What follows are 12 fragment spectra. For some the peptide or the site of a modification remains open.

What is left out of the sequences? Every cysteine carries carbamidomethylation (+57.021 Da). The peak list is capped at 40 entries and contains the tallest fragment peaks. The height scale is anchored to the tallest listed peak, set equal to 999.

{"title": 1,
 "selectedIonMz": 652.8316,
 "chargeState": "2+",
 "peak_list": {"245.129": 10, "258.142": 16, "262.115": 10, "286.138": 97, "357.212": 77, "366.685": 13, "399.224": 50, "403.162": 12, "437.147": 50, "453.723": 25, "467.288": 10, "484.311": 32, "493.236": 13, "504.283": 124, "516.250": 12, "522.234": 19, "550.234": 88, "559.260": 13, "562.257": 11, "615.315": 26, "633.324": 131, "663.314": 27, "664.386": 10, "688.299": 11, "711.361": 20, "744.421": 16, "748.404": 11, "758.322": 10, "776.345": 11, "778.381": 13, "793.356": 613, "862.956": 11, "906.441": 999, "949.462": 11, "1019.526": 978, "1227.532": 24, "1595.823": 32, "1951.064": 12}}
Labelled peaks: y_3 at 357.21, y_4 at 504.28, y_5 at 633.32, y_6 at 793.36, y_7 at 906.44, y_7^2+ at 453.72, y_8 at 1019.53, b_3 at 286.14, b_4 at 399.22, y_5-H2O at 615.32, a_3 at 258.14, internal-LCE at 403.16, internal-CEF at 437.15, internal-ILCE at 516.25, internal-LCEF at 550.23
Leading candidate: DGIILCEFIN(-nh3)K
Estimated probability: 75%
Other candidates: something else 25%

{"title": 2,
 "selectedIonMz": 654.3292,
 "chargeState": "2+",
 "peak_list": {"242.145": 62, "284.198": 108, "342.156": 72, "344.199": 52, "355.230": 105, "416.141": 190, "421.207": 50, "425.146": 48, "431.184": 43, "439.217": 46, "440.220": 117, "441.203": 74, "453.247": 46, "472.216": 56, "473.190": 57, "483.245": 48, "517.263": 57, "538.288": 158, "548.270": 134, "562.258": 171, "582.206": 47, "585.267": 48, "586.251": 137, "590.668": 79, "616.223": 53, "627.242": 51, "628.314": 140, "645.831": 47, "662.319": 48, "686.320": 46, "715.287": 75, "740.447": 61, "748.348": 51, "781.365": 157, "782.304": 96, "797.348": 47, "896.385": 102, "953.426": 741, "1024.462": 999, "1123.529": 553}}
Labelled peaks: y_3 at 439.22, y_4 at 538.29, y_6 at 781.37, y_7 at 896.39, y_8 at 953.43, y_9 at 1024.46, y_10 at 1123.53, y_10^2+ at 562.26, b_3 at 284.20, b_4 at 355.23, y_3-H2O at 421.21, internal-GDQN(deam) at 416.14
Leading candidate: AIVAGDQN(deam)VEYK
Estimated probability: 75%
Other candidates: AIVAGDQ(deam)NVEYK 25%
These differ only in where the modification sits.

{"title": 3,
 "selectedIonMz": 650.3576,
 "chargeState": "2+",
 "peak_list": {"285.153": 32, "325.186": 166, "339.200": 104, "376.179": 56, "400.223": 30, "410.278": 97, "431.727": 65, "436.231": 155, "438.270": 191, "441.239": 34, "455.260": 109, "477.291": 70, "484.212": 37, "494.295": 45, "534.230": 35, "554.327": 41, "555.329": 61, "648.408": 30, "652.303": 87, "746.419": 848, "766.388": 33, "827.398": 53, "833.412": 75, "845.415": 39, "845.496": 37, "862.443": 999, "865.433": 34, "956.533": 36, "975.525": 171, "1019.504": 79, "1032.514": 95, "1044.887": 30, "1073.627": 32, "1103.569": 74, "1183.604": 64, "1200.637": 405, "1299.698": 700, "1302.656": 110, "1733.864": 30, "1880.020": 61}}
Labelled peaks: y_3 at 436.23, y_5 at 652.30, y_7 at 862.44, y_7^2+ at 431.73, y_8 at 975.53, y_10 at 1200.64, b_3 at 325.19, b_4 at 438.27, b_6 at 648.41, y_4-NH3 at 534.23, y_7-NH3 at 845.42, y_10-NH3 at 1183.60, a_4 at 410.28, precursor at 1299.70, internal-PQL at 339.20
Leading candidate: VPQLPITN(deam)FNR
Estimated probability: 95%

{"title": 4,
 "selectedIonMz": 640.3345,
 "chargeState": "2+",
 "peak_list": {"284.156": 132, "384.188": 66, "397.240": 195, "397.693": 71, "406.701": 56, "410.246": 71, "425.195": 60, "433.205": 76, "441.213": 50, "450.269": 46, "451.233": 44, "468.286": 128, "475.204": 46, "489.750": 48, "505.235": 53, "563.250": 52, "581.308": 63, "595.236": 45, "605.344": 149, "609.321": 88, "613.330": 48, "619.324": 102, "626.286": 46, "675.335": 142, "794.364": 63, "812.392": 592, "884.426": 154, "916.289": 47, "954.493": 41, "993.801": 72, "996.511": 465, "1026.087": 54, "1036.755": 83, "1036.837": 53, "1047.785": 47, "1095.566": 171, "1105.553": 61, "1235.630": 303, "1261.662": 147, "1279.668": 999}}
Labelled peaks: y_3 at 433.21, y_5 at 675.34, y_6 at 812.39, y_6^2+ at 406.70, y_8 at 996.51, y_9 at 1095.57, b_3 at 284.16, b_4 at 397.24, b_5 at 468.29, b_6 at 605.34, b_10 at 1105.55, y_6-H2O^2+ at 397.69, y_8-H2O^2+ at 489.75, b_5-H2O at 450.27, precursor at 1279.67, internal-AHLE at 451.23
Leading candidate: (+26)-TGVLAHLEEER
Estimated probability: 80%
Other candidates: something else 20%

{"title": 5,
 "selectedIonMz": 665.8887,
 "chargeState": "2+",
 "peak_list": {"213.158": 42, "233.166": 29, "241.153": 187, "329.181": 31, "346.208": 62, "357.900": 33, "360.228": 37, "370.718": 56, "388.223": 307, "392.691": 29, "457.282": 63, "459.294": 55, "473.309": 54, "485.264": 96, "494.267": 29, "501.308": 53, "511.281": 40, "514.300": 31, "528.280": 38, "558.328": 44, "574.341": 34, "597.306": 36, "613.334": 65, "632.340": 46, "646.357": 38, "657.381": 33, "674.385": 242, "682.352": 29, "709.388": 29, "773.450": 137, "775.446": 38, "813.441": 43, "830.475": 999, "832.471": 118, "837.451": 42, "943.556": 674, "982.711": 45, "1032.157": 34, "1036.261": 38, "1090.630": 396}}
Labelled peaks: y_3 at 346.21, y_4 at 459.29, y_6 at 674.39, y_7 at 773.45, y_8 at 830.48, y_9 at 943.56, y_10 at 1090.63, b_2 at 241.15, b_3 at 388.22, b_4 at 501.31, b_5 at 558.33, y_3-NH3 at 329.18, y_8-NH3 at 813.44, a_2 at 213.16, a_3 at 360.23, a_4 at 473.31, precursor-NH3^2+ at 657.38
Leading candidate: (+26)-TLFLGVTNLQAK
Estimated probability: 80%
Other candidates: something else 20%

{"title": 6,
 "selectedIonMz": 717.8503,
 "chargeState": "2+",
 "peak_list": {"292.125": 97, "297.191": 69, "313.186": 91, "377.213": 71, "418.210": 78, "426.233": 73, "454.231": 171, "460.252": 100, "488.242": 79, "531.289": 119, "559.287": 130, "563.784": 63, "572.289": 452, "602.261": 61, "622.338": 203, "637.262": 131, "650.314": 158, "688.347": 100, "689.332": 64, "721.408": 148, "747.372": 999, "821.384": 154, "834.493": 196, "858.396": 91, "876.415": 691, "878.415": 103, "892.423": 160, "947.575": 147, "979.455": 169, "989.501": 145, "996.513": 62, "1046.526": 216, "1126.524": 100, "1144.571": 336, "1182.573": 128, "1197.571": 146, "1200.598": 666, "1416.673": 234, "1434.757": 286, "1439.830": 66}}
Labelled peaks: y_6 at 650.31, y_7 at 747.37, y_8 at 876.42, y_9 at 989.50, y_10 at 1046.53, y_11^2+ at 572.29, y_12 at 1200.60, b_3 at 292.13, b_6 at 559.29, y_8-H2O at 858.40, y_11-NH3^2+ at 563.78, y_12-H2O at 1182.57
Leading candidate: AYGPGIEPTGN(deam)MVK
Estimated probability: 90%

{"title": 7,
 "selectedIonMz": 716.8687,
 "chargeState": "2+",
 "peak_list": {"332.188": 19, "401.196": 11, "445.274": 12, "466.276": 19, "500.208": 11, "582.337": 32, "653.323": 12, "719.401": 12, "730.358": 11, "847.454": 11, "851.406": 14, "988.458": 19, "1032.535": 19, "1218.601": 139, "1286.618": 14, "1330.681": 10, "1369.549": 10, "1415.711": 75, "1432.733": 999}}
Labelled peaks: y_4 at 332.19, y_5 at 445.27, y_6 at 582.34, y_7 at 719.40, y_8 at 847.45, y_10 at 1032.54, y_12 at 1218.60, b_4 at 401.20, b_8 at 851.41, b_9 at 988.46, b_13 at 1286.62, precursor at 1432.73
Leading candidate: TIGEGQQHHLGGAK
Estimated probability: 99%

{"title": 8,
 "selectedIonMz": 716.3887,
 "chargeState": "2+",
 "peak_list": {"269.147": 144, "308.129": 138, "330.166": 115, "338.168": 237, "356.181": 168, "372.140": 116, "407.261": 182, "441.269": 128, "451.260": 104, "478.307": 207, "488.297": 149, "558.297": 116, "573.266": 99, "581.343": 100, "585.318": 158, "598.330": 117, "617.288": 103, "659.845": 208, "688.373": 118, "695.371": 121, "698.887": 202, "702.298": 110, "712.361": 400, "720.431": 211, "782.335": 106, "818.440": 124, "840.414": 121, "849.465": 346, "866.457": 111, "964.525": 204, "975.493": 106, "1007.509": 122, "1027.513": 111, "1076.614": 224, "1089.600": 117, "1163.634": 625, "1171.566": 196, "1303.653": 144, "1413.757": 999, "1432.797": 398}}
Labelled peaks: y_3 at 407.26, y_4 at 478.31, y_6 at 720.43, y_7 at 849.47, y_9 at 1076.61, y_10 at 1163.63, b_2 at 269.15, b_3 at 356.18, b_6 at 712.36, b_3-H2O at 338.17, b_4-H2O at 451.26, b_9-H2O at 1007.51, internal-ESL at 330.17
Leading candidate: (+26)-IESLNEEIAFLK
Estimated probability: 85%
Other candidates: something else 15%

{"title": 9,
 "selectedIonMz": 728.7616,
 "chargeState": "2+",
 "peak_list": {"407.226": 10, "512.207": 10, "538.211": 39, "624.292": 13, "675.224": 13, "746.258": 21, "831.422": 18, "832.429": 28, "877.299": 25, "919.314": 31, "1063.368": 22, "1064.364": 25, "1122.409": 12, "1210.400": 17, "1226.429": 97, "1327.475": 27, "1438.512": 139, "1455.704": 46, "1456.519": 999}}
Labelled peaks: y_4 at 538.21, y_5 at 675.22, y_6 at 746.26, y_7 at 877.30, y_9 at 1063.37, y_10 at 1226.43, y_11 at 1327.48, b_8 at 919.31, precursor at 1456.52, y_9 13C at 1064.36
Leading candidate: ETYGEMADCCAK plus a sodium ion in place of a proton (+21.982 Da), site not determined
Estimated probability: 90%

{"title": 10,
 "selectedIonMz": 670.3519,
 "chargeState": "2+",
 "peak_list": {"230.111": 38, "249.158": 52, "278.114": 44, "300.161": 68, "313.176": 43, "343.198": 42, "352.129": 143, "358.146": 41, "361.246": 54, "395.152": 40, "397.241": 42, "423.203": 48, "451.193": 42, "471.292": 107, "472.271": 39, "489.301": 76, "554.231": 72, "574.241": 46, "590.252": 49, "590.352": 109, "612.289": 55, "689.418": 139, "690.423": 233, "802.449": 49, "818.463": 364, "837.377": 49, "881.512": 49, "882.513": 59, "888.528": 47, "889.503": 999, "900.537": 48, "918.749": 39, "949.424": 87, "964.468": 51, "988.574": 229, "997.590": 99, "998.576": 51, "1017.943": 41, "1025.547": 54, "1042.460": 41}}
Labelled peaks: y_3 at 361.25, y_4 at 489.30, y_5 at 590.35, y_6 at 689.42, y_7 at 818.46, y_8 at 889.50, y_9 at 988.57, b_3 at 352.13, b_4 at 451.19, y_4-H2O at 471.29, y_4-NH3 at 472.27, internal-QTL at 343.20
Leading candidate: YGMVAQ(deam)VTQTLK
Estimated probability: 99%

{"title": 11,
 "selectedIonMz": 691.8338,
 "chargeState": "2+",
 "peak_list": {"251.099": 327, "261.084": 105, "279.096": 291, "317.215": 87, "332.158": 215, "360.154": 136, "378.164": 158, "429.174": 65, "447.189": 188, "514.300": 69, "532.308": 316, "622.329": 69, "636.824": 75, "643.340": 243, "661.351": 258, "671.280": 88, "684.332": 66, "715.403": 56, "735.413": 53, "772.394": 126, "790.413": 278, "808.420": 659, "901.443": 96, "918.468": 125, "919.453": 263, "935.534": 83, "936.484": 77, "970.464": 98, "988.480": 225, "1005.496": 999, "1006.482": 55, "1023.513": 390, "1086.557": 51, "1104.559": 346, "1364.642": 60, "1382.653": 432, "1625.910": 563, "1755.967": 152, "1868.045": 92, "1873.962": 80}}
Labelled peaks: y_3 at 317.22, y_6 at 532.31, y_7 at 661.35, y_8 at 808.42, y_9 at 936.48, y_10 at 1005.50, y_11 at 1104.56, b_2 at 279.10, b_3 at 378.16, b_4 at 447.19, y_6-H2O at 514.30, y_7-H2O at 643.34, y_8-H2O at 790.41, y_9-H2O at 918.47, y_9-NH3 at 919.45, y_10-NH3 at 988.48, y_11-H2O at 1086.56, b_2-H2O at 261.08, b_3-H2O at 360.15, b_4-H2O at 429.17, a_2 at 251.10, precursor at 1382.65, internal-YVS(-h2o) at 332.16
Leading candidate: DYVS(-h2o)QFEGSALGK
Estimated probability: 85%
Other candidates: something else 15%

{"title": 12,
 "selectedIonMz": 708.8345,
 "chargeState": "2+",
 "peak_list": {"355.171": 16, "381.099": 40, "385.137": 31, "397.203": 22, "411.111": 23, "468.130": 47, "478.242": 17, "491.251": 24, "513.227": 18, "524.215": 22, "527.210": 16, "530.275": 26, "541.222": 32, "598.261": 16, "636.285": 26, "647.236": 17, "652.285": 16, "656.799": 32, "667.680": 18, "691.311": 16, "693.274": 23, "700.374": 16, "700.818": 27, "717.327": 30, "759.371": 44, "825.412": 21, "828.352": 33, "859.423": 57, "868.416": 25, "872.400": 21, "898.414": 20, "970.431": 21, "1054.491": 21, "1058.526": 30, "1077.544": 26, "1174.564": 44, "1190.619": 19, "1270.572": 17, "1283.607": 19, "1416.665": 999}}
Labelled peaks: y_4 at 491.25, b_3 at 381.10, b_4 at 468.13, b_9 at 1054.49, b_11 at 1270.57, precursor at 1416.67
Leading candidate: NEDSLVFVQTDK plus a sodium ion in place of a proton (+21.982 Da), site not determined
Estimated probability: 40%
Other candidates: something else 60%

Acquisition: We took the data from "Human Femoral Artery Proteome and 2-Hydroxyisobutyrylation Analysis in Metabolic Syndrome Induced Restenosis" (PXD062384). Sample organism: Homo sapiens. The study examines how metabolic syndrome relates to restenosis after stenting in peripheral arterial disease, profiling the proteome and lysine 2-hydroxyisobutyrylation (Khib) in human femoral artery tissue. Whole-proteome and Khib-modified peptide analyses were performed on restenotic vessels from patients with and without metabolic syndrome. The digest was prepared with trypsin. The mass spectrometer was timsTOF Pro. Charge deconvolution was applied to those fragments whose charge was readable.